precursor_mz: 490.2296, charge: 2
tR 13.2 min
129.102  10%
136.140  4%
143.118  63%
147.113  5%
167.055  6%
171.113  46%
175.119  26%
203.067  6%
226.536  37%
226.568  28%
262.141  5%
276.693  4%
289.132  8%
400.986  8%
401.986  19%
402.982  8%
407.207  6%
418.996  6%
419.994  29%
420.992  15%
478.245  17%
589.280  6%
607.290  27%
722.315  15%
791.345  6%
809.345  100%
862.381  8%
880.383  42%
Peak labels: 143.12: a2, 171.11: b2, 175.12: y1, 203.07: int(SD), 289.13: y2-NH3, 407.21: y3, 478.25: y4, 589.28: y5-H2O, 607.29: y5, 722.32: y6, 809.35: y7, 862.38: y8-H2O, 880.38: y8
Match: VASDEATMR
Estimated probability: 0.99
Other contenders: none close
PTMs: none | Elemental formula: C38H66N12O16S | Calculated mass: 978.4440 Da | Precursor error: +0.6 ppm | Bonds covered: 7 of 8 | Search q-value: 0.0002 | Order not fixed by the main ion series: T7-M8

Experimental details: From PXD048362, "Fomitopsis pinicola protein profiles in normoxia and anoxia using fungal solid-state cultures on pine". The sample was prepared from Fomitopsis pinicola. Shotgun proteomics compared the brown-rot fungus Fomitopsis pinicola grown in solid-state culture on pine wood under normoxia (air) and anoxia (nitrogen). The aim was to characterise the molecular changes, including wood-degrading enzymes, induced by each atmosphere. For digestion, trypsin was used. Acquired on Orbitrap Exploris 480.